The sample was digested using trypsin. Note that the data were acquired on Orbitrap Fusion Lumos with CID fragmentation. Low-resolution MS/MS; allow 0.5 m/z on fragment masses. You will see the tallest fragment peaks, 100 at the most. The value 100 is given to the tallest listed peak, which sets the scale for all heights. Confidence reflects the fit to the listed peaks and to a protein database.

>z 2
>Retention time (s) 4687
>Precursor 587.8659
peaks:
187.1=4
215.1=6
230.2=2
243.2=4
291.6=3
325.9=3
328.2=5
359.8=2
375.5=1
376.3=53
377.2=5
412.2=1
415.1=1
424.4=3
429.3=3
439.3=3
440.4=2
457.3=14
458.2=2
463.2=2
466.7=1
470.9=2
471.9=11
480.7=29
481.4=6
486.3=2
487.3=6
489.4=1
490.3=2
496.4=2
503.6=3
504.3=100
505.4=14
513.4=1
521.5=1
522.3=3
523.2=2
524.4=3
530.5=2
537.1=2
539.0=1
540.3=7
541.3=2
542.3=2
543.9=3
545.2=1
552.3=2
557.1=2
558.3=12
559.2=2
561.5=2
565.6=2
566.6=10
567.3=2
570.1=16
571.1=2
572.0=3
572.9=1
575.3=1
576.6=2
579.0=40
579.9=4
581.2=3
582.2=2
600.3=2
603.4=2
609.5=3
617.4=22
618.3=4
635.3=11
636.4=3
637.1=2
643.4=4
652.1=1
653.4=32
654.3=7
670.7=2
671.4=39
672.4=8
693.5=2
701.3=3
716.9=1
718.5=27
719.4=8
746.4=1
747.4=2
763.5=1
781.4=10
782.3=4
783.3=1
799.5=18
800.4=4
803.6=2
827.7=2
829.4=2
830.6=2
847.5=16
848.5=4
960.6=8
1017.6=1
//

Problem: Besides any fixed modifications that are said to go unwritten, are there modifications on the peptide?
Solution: Yes, modified as follows: a TMT 6/10/11-plex tag on K8.

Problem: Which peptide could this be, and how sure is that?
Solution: TLLETLQK(tmt)
Confidence: confident

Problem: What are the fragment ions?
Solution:
y1: 376.3
y2: 504.3
y3: 617.4
y4: 718.5
y4²⁺: 359.8
y5: 847.5
y6: 960.6
y6²⁺: 480.7
b2: 215.1
b3: 328.2
b4: 457.3
b5: 558.3
b6: 671.4
b7: 799.5
y2-NH3: 487.3
y6-H2O²⁺: 471.9
b4-H2O: 439.3
b5-H2O: 540.3
b6-H2O: 653.4
b7-H2O: 781.4
a2: 187.1
a4: 429.3
a6: 643.4
prec-H2O²⁺: 579.0
y1 isotope: 377.2
b4 isotope: 458.2
y2 isotope: 505.4
b5-H2O isotope: 541.3
b5 isotope: 559.2
y3 isotope: 618.3
b6-H2O isotope: 654.3
b6 isotope: 672.4
y4 isotope: 719.4
b7 isotope: 800.4
y5 isotope: 848.5

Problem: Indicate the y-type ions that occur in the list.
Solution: y1, y2, y3, y4, y5 and y6.

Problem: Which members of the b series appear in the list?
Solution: b2, b3, b4, b5, b6 and b7.

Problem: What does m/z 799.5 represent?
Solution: At m/z 799.5 the ion is b7, which denotes the first 7 residues (TLLETLQ), charge 1+.

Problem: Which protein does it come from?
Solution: Prenylcysteine oxidase 1 (PCYOX1, Q9UHG3), residues 198 to 205.